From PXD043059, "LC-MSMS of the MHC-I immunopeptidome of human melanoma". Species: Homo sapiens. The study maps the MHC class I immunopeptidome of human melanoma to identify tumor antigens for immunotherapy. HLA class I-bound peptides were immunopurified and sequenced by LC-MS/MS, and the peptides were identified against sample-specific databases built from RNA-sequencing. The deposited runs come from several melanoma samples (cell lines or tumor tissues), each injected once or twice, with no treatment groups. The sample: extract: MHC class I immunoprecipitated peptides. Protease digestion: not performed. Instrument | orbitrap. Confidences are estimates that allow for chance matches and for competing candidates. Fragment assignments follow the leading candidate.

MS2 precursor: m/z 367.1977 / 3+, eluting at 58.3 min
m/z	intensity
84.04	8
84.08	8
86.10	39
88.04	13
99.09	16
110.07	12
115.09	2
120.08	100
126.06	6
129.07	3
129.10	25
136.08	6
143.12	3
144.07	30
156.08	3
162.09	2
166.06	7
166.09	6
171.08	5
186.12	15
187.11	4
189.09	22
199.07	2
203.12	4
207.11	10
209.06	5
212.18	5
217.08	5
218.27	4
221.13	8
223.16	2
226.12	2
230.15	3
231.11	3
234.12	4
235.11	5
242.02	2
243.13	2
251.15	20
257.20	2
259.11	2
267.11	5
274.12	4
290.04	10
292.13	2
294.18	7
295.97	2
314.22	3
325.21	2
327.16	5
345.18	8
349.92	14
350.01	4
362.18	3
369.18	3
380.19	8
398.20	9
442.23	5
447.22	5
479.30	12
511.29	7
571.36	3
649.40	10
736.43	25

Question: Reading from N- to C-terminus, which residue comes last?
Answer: Phenylalanine [F].

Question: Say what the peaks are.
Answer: 84.08 -> imm K-17, 86.10 -> imm L/I, 88.04 -> a1, 120.08 -> imm F, 166.09 -> y1, 186.12 -> internal GK, 189.09 -> a2, 199.07 -> b2-18, 207.11 -> internal FS-28, 217.08 -> b2, 235.11 -> internal FS, 257.20 -> internal KK, 274.12 -> internal FSG-18, 292.13 -> internal FSG, 294.18 -> y2, 314.22 -> internal GKK, 325.21 -> y6^2, 479.30 -> y4, 649.40 -> y6, 736.43 -> y7

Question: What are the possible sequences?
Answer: DTFSGIGKKF [0.99]

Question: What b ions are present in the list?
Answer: b2.

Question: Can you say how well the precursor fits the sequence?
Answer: Calc. m/z 367.1976, error +0.3 ppm.

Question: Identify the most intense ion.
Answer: The ion imm F accounts for m/z 120.08: the immonium ion of phenylalanine.